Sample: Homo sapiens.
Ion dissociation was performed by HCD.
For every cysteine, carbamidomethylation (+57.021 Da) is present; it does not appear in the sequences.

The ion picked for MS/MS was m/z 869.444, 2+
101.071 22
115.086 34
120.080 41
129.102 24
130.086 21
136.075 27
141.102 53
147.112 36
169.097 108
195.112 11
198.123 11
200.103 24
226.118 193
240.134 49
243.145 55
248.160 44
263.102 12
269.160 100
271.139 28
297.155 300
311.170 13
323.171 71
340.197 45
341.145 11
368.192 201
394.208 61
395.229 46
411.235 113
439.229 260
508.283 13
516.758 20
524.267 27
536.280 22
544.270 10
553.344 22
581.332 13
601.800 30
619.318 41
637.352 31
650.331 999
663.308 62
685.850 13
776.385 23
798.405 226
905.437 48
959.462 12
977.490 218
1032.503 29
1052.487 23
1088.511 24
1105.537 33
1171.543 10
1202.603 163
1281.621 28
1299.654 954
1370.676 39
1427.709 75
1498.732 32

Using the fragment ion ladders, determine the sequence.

With a charge of 2+, the precursor at m/z 869.444 amounts to 1736.873 Da as a neutral molecule.

The y series is read from the C-terminus and starts from water plus a proton (19.018):
y1 147.112: +128.094 = K
y2 248.160: +101.048 = T
y3 395.229: +147.069 = F
y4 524.267: +129.038 = E
y5 637.352: +113.085 = L/I
y 977.490: +340.138 = an unresolved gap
y 1105.537: +128.047 = Q
y 1202.603: +97.066 = P
y 1299.654: +97.051 = P
y 1370.676: +71.022 = A
y 1427.709: +57.033 = G
Subtract the last y ion from the whole peptide (MH+): 310.17 = an unresolved gap

b series, N-terminal end first, starting from the mass of a proton (1.007):
b 240.134: +239.127 = an unresolved gap
b 311.170: +71.036 = A
b 368.192: +57.022 = G
b 439.229: +71.037 = A
b 536.280: +97.051 = P

The steps fix [239.127 Da]AGAPPQ[340.138 Da]LEFTK, where a mass stands for residues that they leave open. Mass does not tell L from I, so L stands for either.

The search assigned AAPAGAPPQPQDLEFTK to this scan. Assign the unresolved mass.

- AAP: calculated 239.127, observed 239.127
- PQD: calculated 340.138, observed 340.138
Its calculated mass is 1736.873 Da, and the precursor gives 1736.873.

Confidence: 99%
Peaks accounted for: 101.071 [immonium Q], 115.086 [a2], 120.080 [immonium F], 129.102 [y1-H2O], 130.086 [y1-NH3], 141.102 [internal AP-CO], 147.112 [y1], 169.097 [internal AP], 195.112 [internal PP], 198.123 [internal PQ-CO], 200.103 [internal AGA], 226.118 [internal PQ], 240.134 [b3], 248.160 [y2], 297.155 [internal APAG], 311.170 [b4], 323.171 [internal PPQ], 340.197 [a5], 341.145 [internal PQD], 368.192 [b5], 394.208 [internal APPQ], 395.229 [y3], 411.235 [a6], 439.229 [b6], 508.283 [a7], 524.267 [y4], 536.280 [b7], 544.270 [y9-H2O²⁺], 601.800 [y10²⁺], 637.352 [y5], 650.331 [y11²⁺], 663.308 [internal PPQPQD], 685.850 [y12²⁺], 798.405 [y15²⁺], 977.490 [y8], 1088.511 [y9-NH3], 1105.537 [y9], 1202.603 [y10], 1299.654 [y11], 1370.676 [y12], 1427.709 [y13]